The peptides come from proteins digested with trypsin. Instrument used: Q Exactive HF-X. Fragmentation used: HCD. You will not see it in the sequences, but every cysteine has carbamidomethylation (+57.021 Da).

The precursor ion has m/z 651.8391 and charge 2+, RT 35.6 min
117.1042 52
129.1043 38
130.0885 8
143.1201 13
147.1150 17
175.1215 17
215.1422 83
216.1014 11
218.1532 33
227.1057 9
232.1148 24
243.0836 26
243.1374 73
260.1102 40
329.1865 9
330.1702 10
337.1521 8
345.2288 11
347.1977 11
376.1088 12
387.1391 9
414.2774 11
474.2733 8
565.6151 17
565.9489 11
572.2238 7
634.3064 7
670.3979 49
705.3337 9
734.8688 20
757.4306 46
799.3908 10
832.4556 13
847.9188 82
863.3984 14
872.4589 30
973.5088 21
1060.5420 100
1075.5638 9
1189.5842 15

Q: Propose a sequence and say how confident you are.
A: IESTDSPVEAVR (confidence 99%)

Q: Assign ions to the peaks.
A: 175.12: y1, 345.23: y3, 474.27: y4, 670.40: y6, 757.43: y7, 872.46: y8, 973.51: y9, 1060.54: y10, 1189.58: y11, 243.14: b2, 330.17: b3, 215.14: a2

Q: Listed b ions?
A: b2 and b3.

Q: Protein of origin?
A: Phosphate acyltransferase (plsX, A0A1D2LY31, Brochothrix thermosphacta), residues 61 to 72.

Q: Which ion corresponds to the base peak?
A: m/z 1060.5420 represents y10, namely the last 10 residues (STDSPVEAVR), charge 1+.

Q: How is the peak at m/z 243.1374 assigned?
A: At m/z 243.1374 the ion is b2, which denotes the first 2 residues (IE), charge 1+.